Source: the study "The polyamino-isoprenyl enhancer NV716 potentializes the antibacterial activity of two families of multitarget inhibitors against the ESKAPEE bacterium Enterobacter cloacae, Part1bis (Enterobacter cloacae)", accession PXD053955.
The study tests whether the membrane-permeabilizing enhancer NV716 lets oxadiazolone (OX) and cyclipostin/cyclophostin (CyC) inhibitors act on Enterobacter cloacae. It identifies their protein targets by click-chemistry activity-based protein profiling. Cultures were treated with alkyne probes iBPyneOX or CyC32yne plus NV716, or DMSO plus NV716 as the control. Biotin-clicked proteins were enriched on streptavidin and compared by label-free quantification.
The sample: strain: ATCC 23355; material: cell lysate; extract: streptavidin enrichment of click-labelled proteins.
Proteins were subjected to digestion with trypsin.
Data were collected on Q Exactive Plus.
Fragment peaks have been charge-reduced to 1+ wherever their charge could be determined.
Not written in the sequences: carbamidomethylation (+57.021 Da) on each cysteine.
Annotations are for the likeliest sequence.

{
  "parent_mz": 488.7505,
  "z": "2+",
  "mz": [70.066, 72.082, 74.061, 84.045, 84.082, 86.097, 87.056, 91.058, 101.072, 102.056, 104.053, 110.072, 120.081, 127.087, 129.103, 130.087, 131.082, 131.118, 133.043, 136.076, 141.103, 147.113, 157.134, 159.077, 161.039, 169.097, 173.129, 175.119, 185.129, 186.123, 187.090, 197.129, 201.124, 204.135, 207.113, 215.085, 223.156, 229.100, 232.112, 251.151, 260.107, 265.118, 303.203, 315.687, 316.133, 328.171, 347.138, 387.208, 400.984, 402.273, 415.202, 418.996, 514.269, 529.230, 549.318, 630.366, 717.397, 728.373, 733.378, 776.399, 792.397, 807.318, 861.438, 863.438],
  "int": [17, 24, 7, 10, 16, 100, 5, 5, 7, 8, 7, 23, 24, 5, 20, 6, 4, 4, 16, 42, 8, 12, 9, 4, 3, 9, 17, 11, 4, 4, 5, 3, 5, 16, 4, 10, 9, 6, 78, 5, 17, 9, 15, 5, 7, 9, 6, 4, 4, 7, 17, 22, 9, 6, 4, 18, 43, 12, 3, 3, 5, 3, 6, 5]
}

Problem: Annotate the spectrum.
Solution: 147.113 [y1+ +K], 204.135 [y2+ +G], 303.203 [y3+ +V], 402.273 [y4+ +V], 630.366 [y6+ +PM], 315.687 [y6++], 717.397 [y7+ +S], 260.107 [b2+ +CV], 347.138 [b3+ +S], 129.103 [y1-H2O+], 130.087 [y1-NH3+], 186.123 [y2-H2O+], 133.043 [a1+], 232.112 [a2+], 316.133 [int SPM], 328.171 [int PMV], 387.208 [int MVVG], 415.202 [int VSPM], 70.066 [Imm-P], 72.082 [Imm-V], 84.082 [Imm-K-NH3], 104.053 [Imm-M]

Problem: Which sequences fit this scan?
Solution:
  CVSPMVVGK [near certain, 99%]

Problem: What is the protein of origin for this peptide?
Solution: Formate acetyltransferase (WP5S18C02_16880, A0A6S5JQE4), residues 420 to 428 (other genes whose proteins hold it: 2).

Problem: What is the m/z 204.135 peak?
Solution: The peak at m/z 204.135 is y2+: the last 2 residues (GK), charge 1+.

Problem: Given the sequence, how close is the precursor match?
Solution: Calc. m/z 488.7514, error -1.8 ppm.